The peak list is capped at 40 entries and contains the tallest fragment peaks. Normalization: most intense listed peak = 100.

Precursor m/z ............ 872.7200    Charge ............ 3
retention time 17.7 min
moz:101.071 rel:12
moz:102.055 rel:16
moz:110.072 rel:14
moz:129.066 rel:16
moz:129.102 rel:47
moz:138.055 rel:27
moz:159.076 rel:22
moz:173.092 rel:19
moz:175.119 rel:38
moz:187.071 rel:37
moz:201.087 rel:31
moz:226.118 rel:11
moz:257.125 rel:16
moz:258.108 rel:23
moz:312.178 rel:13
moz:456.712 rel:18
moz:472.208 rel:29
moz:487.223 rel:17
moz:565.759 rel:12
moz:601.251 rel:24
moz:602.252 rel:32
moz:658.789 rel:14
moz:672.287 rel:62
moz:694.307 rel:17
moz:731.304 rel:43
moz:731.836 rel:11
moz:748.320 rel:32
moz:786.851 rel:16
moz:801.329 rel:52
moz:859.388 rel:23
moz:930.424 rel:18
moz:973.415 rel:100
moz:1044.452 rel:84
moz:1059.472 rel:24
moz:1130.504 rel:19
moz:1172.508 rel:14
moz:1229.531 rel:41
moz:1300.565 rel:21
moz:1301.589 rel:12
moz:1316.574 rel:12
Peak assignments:
m/z 175.119: y1
m/z 312.178: y2
m/z 472.208: y3
m/z 601.251: y4
m/z 672.287: y5
m/z 801.329: y6
m/z 973.415: y8
m/z 1044.452: y9
m/z 1172.508: y10
m/z 1229.531: y11
m/z 1300.565: y12
m/z 187.071: b2
m/z 487.223: b5
m/z 602.252: b6
m/z 859.388: b8
m/z 930.424: b9
m/z 1059.472: b10
m/z 1130.504: b11
m/z 565.759: b11(2+)
m/z 1316.574: b13
m/z 658.789: b13(2+)
m/z 694.307: b14(2+)
m/z 786.851: b16(2+)
m/z 456.712: b9-18(2+)
m/z 159.076: a2
m/z 129.066: int. AG
m/z 173.092: int. AT
m/z 201.087: int. AE
m/z 257.125: int. AGQ
m/z 258.108: int. EAG
m/z 101.071: imm Q
m/z 102.055: imm E
m/z 110.072: imm H
ID: DAGSRDEKAEAGEAGQATAEAEC(cam)HR, probability 99%
Formula: C101H162N36O44S
Share of listed intensity explained: 83%
Bonds covered: 18 of 24
Observed mass: 2615.138 Da
Order not shown by the fragments: D1-A2, G3-R5, E7-K8, G12-E13, T18-A19

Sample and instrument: The sample is from Homo sapiens. Conditions of this sample: material: breast tumor biopsy tissue; clinical group: breast adenocarcinoma. Digested with trypsin. Which fragmentation method? HCD.